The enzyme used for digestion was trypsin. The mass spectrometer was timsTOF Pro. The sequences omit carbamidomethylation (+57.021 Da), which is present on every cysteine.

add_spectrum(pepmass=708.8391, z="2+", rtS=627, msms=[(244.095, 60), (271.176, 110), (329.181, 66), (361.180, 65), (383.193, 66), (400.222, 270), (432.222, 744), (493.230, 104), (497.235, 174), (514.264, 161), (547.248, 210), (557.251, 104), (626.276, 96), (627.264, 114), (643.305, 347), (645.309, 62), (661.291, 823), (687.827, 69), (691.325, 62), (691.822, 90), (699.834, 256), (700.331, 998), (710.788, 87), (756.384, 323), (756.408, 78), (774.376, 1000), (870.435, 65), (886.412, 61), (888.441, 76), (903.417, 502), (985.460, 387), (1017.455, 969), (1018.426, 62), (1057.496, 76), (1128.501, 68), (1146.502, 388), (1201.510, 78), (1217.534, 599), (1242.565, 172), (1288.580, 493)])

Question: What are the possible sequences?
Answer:
1. KAAENELNDAADR [0.99]

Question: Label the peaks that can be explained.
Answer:
361.180: y3
432.222: y4
547.248: y5
661.291: y6
774.376: y7
903.417: y8
1017.455: y9
1146.502: y10
1217.534: y11
1288.580: y12
271.176: b3
400.222: b4
514.264: b5
643.305: b6
756.384: b7
870.435: b8
985.460: b9
493.230: b9++
1242.565: b12
1128.501: y10-H2O
383.193: b4-NH3
497.235: b5-NH3
626.276: b6-NH3
699.834: parent-H2O++
700.331: parent-NH3++
244.095: internal EN

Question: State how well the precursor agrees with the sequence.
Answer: The error is -0.3 ppm, given a calculated m/z of 708.8393.

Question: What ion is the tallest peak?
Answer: What appears at m/z 774.376 is y7, namely the last 7 residues (LNDAADR), charge 1+.

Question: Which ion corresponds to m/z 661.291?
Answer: The peak at m/z 661.291 is y6: the last 6 residues (NDAADR), charge 1+.